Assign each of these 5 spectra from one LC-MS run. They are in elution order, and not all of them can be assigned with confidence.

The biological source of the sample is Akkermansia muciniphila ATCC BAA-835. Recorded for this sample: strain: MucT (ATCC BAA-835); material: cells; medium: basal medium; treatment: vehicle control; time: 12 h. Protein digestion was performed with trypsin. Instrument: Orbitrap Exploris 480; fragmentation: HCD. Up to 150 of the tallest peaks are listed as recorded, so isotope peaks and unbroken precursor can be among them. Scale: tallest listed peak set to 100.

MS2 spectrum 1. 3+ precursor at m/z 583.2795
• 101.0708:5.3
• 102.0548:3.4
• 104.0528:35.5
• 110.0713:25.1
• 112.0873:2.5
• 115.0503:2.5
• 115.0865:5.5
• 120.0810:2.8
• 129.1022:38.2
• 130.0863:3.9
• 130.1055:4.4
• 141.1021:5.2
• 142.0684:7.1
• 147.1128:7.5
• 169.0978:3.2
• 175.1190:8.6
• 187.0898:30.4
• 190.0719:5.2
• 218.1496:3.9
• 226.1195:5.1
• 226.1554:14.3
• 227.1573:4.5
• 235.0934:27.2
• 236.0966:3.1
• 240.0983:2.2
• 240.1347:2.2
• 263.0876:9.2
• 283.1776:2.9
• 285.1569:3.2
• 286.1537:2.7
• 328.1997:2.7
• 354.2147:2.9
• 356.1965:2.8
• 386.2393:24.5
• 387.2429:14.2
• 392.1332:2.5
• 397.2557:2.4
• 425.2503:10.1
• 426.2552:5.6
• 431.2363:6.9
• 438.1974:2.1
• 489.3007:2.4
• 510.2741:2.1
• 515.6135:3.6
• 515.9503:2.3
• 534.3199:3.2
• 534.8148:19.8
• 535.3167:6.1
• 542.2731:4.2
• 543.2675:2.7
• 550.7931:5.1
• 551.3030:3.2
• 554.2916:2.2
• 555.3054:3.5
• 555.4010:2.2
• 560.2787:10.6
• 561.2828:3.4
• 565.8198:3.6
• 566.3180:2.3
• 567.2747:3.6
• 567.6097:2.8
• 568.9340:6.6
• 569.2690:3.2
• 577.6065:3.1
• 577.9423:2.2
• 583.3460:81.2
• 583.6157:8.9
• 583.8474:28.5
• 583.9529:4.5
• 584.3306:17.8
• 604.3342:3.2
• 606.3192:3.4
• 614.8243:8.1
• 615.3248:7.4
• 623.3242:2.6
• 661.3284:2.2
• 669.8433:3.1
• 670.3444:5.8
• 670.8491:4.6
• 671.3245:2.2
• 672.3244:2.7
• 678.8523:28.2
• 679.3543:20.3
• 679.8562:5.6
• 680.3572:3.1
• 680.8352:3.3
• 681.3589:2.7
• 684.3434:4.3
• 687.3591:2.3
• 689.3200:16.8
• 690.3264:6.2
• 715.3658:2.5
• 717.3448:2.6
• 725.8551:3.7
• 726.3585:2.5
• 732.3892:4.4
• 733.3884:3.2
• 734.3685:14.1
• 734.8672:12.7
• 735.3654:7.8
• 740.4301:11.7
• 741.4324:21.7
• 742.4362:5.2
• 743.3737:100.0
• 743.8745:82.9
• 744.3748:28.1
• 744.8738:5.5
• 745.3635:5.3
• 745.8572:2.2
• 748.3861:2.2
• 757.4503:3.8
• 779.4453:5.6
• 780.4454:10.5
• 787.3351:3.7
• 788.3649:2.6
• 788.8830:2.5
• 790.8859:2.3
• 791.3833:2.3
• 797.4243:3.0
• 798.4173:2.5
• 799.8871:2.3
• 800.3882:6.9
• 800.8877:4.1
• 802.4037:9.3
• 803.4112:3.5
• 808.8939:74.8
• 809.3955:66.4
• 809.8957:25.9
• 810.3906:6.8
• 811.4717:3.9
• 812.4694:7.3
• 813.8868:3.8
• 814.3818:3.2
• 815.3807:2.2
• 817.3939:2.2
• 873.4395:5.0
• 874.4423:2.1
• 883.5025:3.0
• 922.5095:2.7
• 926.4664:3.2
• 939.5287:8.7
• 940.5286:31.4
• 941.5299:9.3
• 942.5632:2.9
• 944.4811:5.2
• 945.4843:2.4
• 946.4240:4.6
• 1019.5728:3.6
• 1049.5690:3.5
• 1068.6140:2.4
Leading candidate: MMEQQRAALEEQQR
Est. probability: 99%
Next best: none in contention
Modified residues: none; Precursor error: +1.4 ppm; Intensity explained: 51%; Organism: Akkermansia muciniphila; Residues the ladder does not order: none
Fragment matches:
ion	m/z
y(1)	175.1190
y(3)	431.2363
y(4)	560.2787
y(5)	689.3200
y(6)	802.4037
y(7)	873.4395
y(8)	944.4811
y(9)^2+	550.7931
y(10)^2+	614.8243
y(11)^2+	678.8523
y(12)^2+	743.3737
y(13)^2+	808.8939
b(2)	263.0876
b(3)	392.1332
b(7)^2+	438.1974
b(8)	946.4240
y(2)-17	286.1537
y(4)-18	542.2731
y(8)-18	926.4664
y(11)-18^2+	669.8433
y(11)-17^2+	670.3444
y(12)-18^2+	734.3685
y(13)-18^2+	799.8871
y(13)-17^2+	800.3882
a(2)	235.0934
parent-17^3+	577.6065
immonium Q	101.0708
immonium E	102.0548
immonium M	104.0528
immonium R-17	112.0873
a(2) iso1	236.0966
y(4) iso1	561.2828
parent-17^3+ iso1	577.9423
y(10)^2+ iso1	615.3248
y(11)-17^2+ iso1	670.8491
y(11)^2+ iso1	679.3543
y(11)^2+ iso2	679.8562
y(11)^2+ iso3	680.3572
y(5) iso1	690.3264
y(12)-18^2+ iso1	734.8672
y(12)-18^2+ iso2	735.3654
y(12)^2+ iso1	743.8745
y(12)^2+ iso2	744.3748
y(12)^2+ iso3	744.8738
y(13)-17^2+ iso1	800.8877
y(6) iso1	803.4112
y(13)^2+ iso1	809.3955
y(13)^2+ iso2	809.8957
y(13)^2+ iso3	810.3906
y(7) iso1	874.4423
y(8) iso1	945.4843

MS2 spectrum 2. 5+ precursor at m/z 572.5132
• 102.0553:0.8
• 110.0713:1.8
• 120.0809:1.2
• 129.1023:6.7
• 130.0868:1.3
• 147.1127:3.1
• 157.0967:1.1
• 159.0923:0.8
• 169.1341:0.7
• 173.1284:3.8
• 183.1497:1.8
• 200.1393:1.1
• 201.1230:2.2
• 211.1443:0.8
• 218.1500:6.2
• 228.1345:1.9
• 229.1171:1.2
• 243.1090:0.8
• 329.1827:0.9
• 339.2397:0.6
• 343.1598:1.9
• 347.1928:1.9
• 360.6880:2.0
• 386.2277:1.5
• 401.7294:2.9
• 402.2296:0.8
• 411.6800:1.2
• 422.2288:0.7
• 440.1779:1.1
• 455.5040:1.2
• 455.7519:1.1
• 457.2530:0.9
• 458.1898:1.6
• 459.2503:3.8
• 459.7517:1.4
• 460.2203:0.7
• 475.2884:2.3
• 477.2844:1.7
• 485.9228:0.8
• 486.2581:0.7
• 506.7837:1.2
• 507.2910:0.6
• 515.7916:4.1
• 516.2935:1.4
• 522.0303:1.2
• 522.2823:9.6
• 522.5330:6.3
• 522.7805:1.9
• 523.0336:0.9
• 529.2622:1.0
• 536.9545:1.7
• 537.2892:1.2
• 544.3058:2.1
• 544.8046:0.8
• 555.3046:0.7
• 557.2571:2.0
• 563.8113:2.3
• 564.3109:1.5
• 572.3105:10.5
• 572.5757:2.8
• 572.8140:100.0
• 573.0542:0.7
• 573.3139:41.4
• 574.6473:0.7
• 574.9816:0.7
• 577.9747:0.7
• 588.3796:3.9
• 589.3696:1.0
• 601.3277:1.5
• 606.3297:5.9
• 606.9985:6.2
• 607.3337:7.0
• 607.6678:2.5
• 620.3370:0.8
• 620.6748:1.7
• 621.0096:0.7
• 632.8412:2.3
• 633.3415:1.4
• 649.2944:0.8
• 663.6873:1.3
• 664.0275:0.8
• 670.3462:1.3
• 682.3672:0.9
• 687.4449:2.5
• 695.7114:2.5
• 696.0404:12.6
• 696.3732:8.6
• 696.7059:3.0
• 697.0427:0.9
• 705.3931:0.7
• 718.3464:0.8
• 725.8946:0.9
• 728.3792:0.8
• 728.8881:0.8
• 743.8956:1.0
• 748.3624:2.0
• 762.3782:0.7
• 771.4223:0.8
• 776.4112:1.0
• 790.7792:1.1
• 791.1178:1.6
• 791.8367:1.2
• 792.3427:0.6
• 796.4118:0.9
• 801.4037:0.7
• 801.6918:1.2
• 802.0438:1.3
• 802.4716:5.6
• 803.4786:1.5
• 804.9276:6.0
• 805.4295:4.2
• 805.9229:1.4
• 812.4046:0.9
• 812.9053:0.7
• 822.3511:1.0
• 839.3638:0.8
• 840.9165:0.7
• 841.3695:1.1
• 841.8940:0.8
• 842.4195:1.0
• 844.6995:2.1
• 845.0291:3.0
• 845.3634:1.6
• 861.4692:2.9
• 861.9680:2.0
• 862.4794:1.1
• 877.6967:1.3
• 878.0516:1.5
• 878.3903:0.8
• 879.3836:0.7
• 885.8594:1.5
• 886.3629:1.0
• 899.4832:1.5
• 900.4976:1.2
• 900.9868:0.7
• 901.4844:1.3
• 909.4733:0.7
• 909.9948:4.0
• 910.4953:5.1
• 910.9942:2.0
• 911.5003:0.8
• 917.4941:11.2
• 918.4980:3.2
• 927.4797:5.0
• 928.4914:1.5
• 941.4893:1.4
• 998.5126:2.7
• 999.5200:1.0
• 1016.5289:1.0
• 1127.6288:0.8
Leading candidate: VGNAM(ox)PLKNVPLGTSVHNIEIRPGSGGK
Est. probability: 98%
Next best: none in contention
Modified residues: oxidation on M5; Precursor error: +2.2 ppm; Intensity explained: 18%; Organism: Akkermansia muciniphila; Residues the ladder does not order: V1-G2, N3-M5, P6-N9, S15-V16, N18-I19, I21-G27
Fragment matches:
ion	m/z
y(1)	147.1127
y(8)^2+	386.2277
y(9)	900.4976
y(11)	1127.6288
y(12)^2+	632.8412
y(12)^3+	422.2288
y(14)^2+	725.8946
y(15)^2+	776.4112
y(16)^2+	804.9276
y(16)^3+	536.9545
y(17)^2+	861.4692
y(17)^3+	574.6473
y(18)^2+	909.9948
y(18)^3+	606.9985
y(23)^3+	790.7792
y(26)^3+	901.4844
b(2)	157.0967
b(9)	941.4893
b(17)^3+	577.9747
y(1)-17	130.0868
y(11)-18^2+	555.3046
y(16)-17^2+	796.4118
y(18)-18^2+	900.9868
a(2)	129.1023
int(GNA)	243.1090
int(PLK)	339.2397
immonium E	102.0553
immonium H	110.0713
y(16)^3+ iso1	537.2892
y(17)^3+ iso1	574.9816
y(18)^3+ iso1	607.3337
y(18)^3+ iso2	607.6678
y(12)^2+ iso1	633.3415
y(23)^3+ iso1	791.1178
y(16)^2+ iso1	805.4295
y(17)^2+ iso1	861.9680
y(18)^2+ iso1	910.4953
y(18)^2+ iso2	910.9942
y(18)^2+ iso3	911.5003
Probably mixed in: GGIDDVLKEAK [z=2] - y(2) 218.1500, b(3) 228.1345, b(4) 343.1598, y(3) 347.1928, b(5) 458.1898, y(4) 475.2884, b(6) 557.2571, y(6) 687.4449, y(7) 802.4716, y(8) 917.4941, b(9) 927.4797, b(10) 998.5126

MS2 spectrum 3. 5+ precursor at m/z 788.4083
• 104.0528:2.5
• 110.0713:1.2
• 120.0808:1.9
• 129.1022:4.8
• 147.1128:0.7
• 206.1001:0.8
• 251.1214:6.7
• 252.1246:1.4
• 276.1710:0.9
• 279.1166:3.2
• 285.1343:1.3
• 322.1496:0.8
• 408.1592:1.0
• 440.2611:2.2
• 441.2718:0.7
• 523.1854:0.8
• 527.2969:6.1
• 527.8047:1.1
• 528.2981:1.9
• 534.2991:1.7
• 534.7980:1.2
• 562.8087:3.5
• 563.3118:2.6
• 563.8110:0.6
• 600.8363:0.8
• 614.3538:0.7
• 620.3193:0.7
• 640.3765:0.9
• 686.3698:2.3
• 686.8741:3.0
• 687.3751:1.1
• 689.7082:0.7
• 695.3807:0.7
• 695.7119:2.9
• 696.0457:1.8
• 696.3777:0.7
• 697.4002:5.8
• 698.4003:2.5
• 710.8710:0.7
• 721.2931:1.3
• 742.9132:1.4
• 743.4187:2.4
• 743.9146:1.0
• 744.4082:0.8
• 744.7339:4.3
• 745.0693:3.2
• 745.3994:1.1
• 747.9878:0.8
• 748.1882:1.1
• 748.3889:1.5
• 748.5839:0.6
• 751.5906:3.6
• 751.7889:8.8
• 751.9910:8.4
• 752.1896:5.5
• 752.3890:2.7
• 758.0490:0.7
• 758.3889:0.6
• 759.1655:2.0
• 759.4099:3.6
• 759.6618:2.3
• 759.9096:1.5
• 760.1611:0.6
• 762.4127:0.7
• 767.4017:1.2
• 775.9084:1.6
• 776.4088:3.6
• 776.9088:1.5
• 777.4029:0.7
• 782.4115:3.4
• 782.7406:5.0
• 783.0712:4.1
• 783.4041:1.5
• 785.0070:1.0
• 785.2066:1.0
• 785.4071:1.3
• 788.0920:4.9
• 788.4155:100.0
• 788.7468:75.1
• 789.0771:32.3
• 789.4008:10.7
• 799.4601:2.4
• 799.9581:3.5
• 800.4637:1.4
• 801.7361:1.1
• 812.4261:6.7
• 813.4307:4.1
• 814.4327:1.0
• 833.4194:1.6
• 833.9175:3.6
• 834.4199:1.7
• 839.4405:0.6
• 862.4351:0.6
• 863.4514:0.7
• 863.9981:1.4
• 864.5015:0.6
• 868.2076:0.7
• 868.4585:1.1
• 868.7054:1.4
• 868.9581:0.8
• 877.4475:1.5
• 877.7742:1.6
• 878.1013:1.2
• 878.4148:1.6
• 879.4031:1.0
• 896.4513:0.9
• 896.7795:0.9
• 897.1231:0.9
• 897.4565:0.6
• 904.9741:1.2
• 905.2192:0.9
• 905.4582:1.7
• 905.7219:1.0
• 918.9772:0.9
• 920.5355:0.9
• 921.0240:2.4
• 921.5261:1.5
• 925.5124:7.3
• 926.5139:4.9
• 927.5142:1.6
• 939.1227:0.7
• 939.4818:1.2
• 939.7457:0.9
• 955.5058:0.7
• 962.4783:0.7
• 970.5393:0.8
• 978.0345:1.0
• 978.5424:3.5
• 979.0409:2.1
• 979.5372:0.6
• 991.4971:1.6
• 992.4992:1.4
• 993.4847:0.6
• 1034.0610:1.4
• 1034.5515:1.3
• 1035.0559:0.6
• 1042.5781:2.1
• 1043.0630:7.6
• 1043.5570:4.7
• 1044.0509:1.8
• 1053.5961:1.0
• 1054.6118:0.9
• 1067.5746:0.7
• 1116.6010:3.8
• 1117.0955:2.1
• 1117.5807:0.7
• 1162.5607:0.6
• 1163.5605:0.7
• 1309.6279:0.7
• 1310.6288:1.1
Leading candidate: SPHFTGYDLRPELTPTRVNVSSMLDGPGNYKITFK
Est. probability: 60%
Next best: anything else (40%)
Fragment matches:
ion	m/z
y(1)	147.1128
y(6)	799.4601
y(8)	970.5393
y(9)	1067.5746
y(9)^2+	534.2991
y(10)^2+	562.8087
y(11)^2+	620.3193
y(33)^5+	751.5906
b(3)	322.1496
y(1)-18	129.1022
y(2)-18	276.1710
parent-17^5+	785.0070
immonium M	104.0528
immonium H	110.0713
immonium F	120.0808
y(9)^2+ iso1	534.7980
y(10)^2+ iso1	563.3118
y(10)^2+ iso2	563.8110
y(33)^5+ iso1	751.7889
y(33)^5+ iso2	751.9910
y(33)^5+ iso3	752.1896
parent-17^5+ iso1	785.2066
parent-17^5+ iso2	785.4071
y(6) iso1	800.4637
Probably mixed in: MFEDNKLLGNFKLDGISPAPR [z=3] - b(2) 279.1166, b(3) 408.1592, y(4) 440.2611, b(4) 523.1854, y(6) 640.3765, y(7) 697.4002, y(8) 812.4261, y(9) 925.5124, y(10) 1053.5961, b(10) 1162.5607, b(11) 1309.6279

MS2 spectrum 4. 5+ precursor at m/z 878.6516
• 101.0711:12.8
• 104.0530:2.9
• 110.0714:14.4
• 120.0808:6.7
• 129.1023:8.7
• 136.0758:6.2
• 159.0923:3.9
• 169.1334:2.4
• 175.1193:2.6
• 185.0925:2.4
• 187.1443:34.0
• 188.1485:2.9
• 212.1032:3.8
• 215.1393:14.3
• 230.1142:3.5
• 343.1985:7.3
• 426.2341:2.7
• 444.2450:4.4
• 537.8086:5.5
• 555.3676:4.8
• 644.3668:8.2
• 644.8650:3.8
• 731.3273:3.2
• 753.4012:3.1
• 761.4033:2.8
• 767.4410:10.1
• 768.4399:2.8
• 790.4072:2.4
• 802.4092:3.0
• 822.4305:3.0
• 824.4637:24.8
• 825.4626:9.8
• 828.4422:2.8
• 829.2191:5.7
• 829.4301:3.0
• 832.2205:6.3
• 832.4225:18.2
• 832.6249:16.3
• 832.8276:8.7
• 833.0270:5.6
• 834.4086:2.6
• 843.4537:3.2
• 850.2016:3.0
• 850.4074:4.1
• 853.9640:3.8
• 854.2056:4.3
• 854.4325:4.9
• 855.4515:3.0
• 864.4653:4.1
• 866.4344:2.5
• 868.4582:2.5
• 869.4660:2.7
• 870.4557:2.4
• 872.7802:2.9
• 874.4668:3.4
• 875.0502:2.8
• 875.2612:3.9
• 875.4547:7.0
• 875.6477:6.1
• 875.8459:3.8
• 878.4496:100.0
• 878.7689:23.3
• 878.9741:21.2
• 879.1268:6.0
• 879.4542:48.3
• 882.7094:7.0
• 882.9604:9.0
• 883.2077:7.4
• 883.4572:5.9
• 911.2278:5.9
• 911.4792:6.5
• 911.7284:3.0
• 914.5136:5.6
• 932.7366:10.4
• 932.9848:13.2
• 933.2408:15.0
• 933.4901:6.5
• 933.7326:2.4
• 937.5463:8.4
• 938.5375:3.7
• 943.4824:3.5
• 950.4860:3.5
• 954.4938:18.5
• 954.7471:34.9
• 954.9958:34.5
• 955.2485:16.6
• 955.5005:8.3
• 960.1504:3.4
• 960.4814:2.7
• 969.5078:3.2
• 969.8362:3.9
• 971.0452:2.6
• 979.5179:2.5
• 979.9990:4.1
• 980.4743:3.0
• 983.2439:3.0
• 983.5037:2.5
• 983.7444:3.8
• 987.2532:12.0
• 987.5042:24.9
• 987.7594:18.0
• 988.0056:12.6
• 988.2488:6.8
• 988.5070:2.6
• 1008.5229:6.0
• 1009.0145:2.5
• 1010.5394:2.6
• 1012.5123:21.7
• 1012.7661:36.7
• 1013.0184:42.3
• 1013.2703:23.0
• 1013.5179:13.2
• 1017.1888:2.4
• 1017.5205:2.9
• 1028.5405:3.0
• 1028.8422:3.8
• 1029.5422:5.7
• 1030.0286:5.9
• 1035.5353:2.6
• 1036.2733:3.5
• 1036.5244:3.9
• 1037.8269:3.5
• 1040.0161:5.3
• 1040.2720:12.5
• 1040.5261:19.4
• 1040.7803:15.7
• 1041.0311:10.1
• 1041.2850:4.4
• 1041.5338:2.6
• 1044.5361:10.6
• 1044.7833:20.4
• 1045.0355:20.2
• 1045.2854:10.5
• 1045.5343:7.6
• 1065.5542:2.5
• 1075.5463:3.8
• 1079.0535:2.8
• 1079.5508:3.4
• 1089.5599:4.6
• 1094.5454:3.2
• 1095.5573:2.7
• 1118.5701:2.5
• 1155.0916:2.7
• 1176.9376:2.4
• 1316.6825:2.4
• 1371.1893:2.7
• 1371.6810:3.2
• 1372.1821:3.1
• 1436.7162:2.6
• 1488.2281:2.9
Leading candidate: TLQTMSSIDQMLNRNEQANMLLQRAVDAAAHLGPDALPVR
Est. probability: 90%
Next best: none in contention
Modified residues: none; Precursor error: +1.5 ppm; Intensity explained: 14%; Organism: Akkermansia muciniphila; Residues the ladder does not order: T1-L2, M5-D27, P34-D35, A36-V39
Fragment matches:
ion	m/z
y(1)	175.1193
y(5)	555.3676
y(7)	767.4410
y(8)	824.4637
y(9)	937.5463
y(10)^2+	537.8086
y(13)^2+	644.3668
b(2)	215.1393
b(3)	343.1985
b(4)	444.2450
b(4)-18	426.2341
a(2)	187.1443
parent-18^5+	875.0502
immonium Q	101.0711
immonium M	104.0530
immonium H	110.0714
a(2) iso1	188.1485
y(13)^2+ iso1	644.8650
y(7) iso1	768.4399
y(8) iso1	825.4626

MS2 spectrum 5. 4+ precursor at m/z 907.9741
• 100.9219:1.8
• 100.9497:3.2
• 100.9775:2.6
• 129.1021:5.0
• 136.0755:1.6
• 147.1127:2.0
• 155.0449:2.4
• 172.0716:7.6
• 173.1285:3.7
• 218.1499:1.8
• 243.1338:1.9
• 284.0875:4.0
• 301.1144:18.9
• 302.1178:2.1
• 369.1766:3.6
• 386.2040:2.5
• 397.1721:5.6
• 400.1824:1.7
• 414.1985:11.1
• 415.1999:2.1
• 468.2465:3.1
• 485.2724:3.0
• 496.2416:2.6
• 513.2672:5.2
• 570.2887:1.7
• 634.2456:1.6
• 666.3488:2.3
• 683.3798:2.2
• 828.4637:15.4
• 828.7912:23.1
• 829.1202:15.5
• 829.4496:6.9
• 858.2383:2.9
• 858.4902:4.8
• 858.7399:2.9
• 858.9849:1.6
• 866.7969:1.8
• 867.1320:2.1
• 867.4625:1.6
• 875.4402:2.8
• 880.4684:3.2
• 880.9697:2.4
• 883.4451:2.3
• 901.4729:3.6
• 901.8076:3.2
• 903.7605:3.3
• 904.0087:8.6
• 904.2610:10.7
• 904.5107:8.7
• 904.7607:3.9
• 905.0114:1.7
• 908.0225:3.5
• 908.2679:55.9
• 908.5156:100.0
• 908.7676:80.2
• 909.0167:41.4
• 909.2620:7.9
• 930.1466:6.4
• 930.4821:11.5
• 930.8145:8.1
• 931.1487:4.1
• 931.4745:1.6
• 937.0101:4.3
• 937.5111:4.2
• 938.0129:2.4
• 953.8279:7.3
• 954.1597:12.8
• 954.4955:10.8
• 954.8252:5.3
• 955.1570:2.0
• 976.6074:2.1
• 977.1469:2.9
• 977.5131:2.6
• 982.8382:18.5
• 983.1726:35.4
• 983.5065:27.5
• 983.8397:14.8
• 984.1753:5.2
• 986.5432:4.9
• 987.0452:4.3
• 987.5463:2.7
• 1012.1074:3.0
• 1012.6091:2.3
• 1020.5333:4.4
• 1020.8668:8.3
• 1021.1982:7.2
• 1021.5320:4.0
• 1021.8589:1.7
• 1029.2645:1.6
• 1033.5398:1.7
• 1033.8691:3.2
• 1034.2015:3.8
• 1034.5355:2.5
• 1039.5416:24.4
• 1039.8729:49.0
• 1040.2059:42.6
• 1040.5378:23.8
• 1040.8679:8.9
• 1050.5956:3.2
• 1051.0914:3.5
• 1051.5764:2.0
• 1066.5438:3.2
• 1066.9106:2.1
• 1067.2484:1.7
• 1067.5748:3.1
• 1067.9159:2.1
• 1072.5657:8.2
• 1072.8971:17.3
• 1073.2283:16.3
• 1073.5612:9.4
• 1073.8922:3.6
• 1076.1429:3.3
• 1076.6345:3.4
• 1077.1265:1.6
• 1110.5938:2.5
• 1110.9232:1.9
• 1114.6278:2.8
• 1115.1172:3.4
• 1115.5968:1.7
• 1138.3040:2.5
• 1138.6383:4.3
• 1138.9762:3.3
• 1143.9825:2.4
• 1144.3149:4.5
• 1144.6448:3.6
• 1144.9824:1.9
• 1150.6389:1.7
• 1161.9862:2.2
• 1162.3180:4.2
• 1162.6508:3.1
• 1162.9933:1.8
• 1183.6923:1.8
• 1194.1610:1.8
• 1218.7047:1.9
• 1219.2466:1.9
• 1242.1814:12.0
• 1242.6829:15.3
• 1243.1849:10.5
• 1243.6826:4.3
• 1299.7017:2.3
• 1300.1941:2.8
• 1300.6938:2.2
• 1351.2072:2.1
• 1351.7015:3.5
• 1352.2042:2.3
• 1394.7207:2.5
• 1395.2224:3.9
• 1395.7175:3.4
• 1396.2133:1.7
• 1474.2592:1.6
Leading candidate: GNELVGLSASCDPSAQKVLAVTHTMISRFLEQAR
Est. probability: 99%
Next best: none in contention
Modified residues: none; Precursor error: +4.7 ppm; Intensity explained: 54%; Organism: Akkermansia muciniphila; Residues the ladder does not order: G1-N2, P13-A15, A20-V21, T22-R34
Fragment matches:
ion	m/z
y(15)^2+	880.4684
y(16)^2+	937.0101
y(17)^2+	986.5432
y(18)^2+	1050.5956
y(19)^2+	1114.6278
y(22)^2+	1242.1814
y(22)^3+	828.4637
y(23)^2+	1299.7017
y(23)^3+	866.7969
y(24)^2+	1351.2072
y(25)^2+	1394.7207
y(25)^3+	930.1466
y(26)^3+	953.8279
y(27)^3+	982.8382
y(29)^3+	1039.5416
y(30)^3+	1072.5657
b(2)	172.0716
b(3)	301.1144
b(4)	414.1985
b(5)	513.2672
b(6)	570.2887
b(7)	683.3798
b(21)^2+	1020.5333
b(2)-17	155.0449
b(3)-17	284.0875
b(4)-17	397.1721
b(5)-17	496.2416
b(7)-17	666.3488
a(4)	386.2040
a(5)	485.2724
int(EL)	243.1338
b(3) iso1	302.1178
b(4) iso1	415.1999
y(22)^3+ iso1	828.7912
y(22)^3+ iso2	829.1202
y(22)^3+ iso3	829.4496
y(23)^3+ iso1	867.1320
y(23)^3+ iso2	867.4625
y(15)^2+ iso1	880.9697
y(25)^3+ iso1	930.4821
y(25)^3+ iso2	930.8145
y(25)^3+ iso3	931.1487
y(16)^2+ iso1	937.5111
y(16)^2+ iso2	938.0129
y(26)^3+ iso1	954.1597
y(26)^3+ iso2	954.4955
y(26)^3+ iso3	954.8252
y(27)^3+ iso1	983.1726
y(27)^3+ iso2	983.5065
y(27)^3+ iso3	983.8397
y(17)^2+ iso1	987.0452
y(17)^2+ iso2	987.5463
y(29)^3+ iso1	1039.8729
y(29)^3+ iso2	1040.2059
y(29)^3+ iso3	1040.5378
y(18)^2+ iso1	1051.0914
y(30)^3+ iso1	1072.8971
y(30)^3+ iso2	1073.2283
y(30)^3+ iso3	1073.5612
y(22)^2+ iso1	1242.6829
y(22)^2+ iso2	1243.1849
y(22)^2+ iso3	1243.6826
y(23)^2+ iso1	1300.1941
y(23)^2+ iso2	1300.6938
y(24)^2+ iso1	1351.7015
y(24)^2+ iso2	1352.2042
y(25)^2+ iso1	1395.2224
y(25)^2+ iso2	1395.7175
y(25)^2+ iso3	1396.2133